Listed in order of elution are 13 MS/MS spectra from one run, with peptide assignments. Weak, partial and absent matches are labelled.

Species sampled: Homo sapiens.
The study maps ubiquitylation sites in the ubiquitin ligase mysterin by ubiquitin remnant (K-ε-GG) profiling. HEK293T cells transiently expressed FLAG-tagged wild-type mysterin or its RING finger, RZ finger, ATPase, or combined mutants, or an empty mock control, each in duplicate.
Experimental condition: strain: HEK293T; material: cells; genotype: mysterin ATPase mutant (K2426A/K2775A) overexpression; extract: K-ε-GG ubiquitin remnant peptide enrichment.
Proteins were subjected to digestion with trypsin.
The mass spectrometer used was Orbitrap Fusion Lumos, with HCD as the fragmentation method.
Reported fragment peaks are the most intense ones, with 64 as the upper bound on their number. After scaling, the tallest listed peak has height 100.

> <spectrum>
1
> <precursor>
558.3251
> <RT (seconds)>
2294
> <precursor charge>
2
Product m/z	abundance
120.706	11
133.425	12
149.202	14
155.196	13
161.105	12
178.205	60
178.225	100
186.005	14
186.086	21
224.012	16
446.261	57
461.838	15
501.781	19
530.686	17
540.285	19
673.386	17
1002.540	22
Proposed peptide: ISK[GG]NIPTTK, probable, 90%
Annotation:
  446.261 y4
  501.781 y8^2+
  540.285 b4-NH3
  673.386 y6
  1002.540 y8

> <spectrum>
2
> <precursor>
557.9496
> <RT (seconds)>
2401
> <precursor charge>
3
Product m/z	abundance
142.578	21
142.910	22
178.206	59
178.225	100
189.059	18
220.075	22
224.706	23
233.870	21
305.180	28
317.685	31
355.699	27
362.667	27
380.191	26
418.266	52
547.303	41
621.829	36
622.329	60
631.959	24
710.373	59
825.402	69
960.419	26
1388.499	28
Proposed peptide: K[GG]QKYNADYELSAK, uncertain, 45% / KQK[GG]YNADYELSAK, uncertain, 45%
Same sequence; the site is what is uncertain.
Annotation (top candidate):
  305.180 y3
  380.191 b5-NH3^2+
  418.266 y4
  547.303 y5
  710.373 y6
  825.402 y7

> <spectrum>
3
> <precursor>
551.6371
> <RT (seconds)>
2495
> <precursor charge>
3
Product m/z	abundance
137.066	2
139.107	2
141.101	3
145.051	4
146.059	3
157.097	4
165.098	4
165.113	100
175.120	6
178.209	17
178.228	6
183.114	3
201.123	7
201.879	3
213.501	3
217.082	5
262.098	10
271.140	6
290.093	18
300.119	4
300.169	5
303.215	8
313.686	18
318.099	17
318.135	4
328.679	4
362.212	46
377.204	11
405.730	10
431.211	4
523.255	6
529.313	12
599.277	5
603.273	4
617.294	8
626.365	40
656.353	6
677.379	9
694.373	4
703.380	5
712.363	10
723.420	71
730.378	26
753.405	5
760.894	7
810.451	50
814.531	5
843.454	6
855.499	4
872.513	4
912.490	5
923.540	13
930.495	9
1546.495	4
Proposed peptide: GK[GG]SETILSPPPEKR, secure, 99%
Annotation:
  175.120 y1
  183.114 internal LS-H2O
  201.123 internal LS
  217.082 internal SE
  300.169 b2
  303.215 y2
  313.686 y5^2+
  362.212 y6^2+
  405.730 y7^2+
  529.313 y4
  599.277 b5-H2O
  617.294 b5
  626.365 y5
  677.379 y12^2+
  712.363 b6-H2O
  723.420 y6
  730.378 b6
  810.451 y7
  843.454 b7
  912.490 b8-H2O
  923.540 y8
  930.495 b8

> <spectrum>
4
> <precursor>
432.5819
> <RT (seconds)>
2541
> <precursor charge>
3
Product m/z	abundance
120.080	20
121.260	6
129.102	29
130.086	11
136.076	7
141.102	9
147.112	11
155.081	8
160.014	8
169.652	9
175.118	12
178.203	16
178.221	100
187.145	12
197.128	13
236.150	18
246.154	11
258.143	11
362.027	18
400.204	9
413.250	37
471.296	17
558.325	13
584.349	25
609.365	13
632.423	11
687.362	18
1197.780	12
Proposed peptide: K[GG]AVPVESPVQK, secure, 99%
Annotation:
  129.102 y1-H2O
  130.086 y1-NH3
  147.112 y1
  236.150 y4^2+
  258.143 y2-NH3
  413.250 b3
  471.296 y4
  558.325 y5
  609.365 b5
  687.362 y6

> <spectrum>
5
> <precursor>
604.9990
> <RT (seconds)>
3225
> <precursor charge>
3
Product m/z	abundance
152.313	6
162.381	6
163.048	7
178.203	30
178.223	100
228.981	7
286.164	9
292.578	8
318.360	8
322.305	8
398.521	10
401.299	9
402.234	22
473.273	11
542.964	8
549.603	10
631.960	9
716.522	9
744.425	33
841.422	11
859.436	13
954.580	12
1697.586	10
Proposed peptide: K[GG]TVQSNSPISALAPTGK, probable, 90%
Annotation:
  286.164 b4^2+
  402.234 y4
  473.273 y5
  744.425 y8
  841.422 b7-H2O
  859.436 b7
  954.580 y10

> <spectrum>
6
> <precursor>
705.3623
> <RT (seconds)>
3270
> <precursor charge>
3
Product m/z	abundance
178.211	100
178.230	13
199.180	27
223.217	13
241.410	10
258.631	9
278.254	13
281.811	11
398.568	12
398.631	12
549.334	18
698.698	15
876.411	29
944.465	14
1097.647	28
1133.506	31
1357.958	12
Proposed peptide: LLAK[GG]AEQLGAEGNVDESQK, uncertain, 60%
Annotation:
  199.180 a2
  876.411 y8
  944.465 y17^2+
  1133.506 y11

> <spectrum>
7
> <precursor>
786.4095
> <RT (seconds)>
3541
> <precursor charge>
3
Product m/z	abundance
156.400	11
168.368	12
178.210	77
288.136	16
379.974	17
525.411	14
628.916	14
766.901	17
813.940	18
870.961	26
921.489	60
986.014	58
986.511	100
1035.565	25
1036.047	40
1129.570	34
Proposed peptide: VGMVETNSQDRPVDDVK[GG]IIK, uncertain, 60% / VGMVETNSQDRPVDDVKIIK[GG], outside chance, 30%
Same sequence; the site is what is uncertain.
Annotation (top candidate):
  288.136 b3
  813.940 y13^2+
  870.961 y14^2+
  921.489 y15^2+
  986.014 y16^2+
  986.511 y16^2+ isotope
  1129.570 y19^2+

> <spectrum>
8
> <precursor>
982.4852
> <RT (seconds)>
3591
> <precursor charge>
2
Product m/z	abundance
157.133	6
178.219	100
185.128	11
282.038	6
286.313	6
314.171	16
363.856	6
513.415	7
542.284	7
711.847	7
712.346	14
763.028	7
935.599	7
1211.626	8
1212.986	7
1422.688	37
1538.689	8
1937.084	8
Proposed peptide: ALELDPDNETYK[GG]SNLK, uncertain, 55%
Annotation:
  157.133 a2
  185.128 b2
  314.171 b3
  542.284 b5
  711.847 y11^2+
  1422.688 y11

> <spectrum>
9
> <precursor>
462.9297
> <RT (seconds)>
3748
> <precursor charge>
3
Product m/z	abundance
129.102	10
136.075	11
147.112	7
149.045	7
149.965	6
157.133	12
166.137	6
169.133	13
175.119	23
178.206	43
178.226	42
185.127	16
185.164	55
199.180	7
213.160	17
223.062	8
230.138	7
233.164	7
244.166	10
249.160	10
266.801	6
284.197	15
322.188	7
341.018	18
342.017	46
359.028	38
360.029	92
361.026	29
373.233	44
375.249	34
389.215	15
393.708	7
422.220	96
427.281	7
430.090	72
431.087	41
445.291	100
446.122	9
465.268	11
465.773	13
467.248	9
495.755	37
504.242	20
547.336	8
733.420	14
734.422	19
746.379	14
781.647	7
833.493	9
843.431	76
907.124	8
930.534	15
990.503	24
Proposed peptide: IVALFPK[GG]DVDR, secure, 99%
Annotation:
  175.119 y1
  185.164 a2
  213.160 b2
  284.197 b3
  389.215 y3
  422.220 y6^2+
  495.755 y7^2+
  504.242 y4
  746.379 y5
  843.431 y6
  990.503 y7

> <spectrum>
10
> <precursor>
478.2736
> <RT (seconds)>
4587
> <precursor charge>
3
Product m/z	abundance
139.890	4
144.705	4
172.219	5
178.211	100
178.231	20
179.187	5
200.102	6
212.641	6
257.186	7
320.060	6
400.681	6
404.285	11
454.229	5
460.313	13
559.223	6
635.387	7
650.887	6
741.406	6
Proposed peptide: AQLGWK[GG]SFLLR, uncertain, 60%
Annotation:
  200.102 b2
  635.387 y5

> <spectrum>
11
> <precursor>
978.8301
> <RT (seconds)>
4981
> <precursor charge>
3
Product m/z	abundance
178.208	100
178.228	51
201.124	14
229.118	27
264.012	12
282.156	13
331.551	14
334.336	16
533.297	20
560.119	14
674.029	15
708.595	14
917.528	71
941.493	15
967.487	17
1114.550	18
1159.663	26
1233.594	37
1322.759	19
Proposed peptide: EVIKPYDWTYTTDYK[GG]GTLLGESLK, uncertain, 60%
Annotation:
  201.124 a2
  229.118 b2
  533.297 y5
  917.528 y9
  1114.550 b9-H2O
  1159.663 y10

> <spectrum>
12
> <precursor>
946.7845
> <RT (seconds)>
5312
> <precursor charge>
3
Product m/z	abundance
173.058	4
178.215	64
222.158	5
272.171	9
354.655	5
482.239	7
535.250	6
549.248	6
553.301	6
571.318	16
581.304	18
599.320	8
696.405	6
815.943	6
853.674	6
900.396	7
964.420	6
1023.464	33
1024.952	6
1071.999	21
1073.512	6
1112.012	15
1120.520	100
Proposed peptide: GGSGVAGLPPPPWAETTWIYHDGEDTK, uncertain, 60%
Annotation:
  173.058 internal DG
  549.248 y5
  571.318 a8
  581.304 b8-H2O
  599.320 b8
  964.420 y8
  1023.464 y17^2+
  1071.999 y18^2+
  1112.012 y19-NH3^2+
  1120.520 y19^2+

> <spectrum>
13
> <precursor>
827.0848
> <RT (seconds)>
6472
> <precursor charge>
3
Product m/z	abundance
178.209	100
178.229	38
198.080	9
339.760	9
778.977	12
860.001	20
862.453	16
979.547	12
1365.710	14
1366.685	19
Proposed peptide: ISFDEFVYIFQEVK[GG]SSDIAK, uncertain, 55% / ISFDEFVYIFQEVKSSDIAK[GG], outside chance, 5%
Same sequence; the site is what is uncertain.
Annotation (top candidate):
  862.453 y7
  1365.710 y11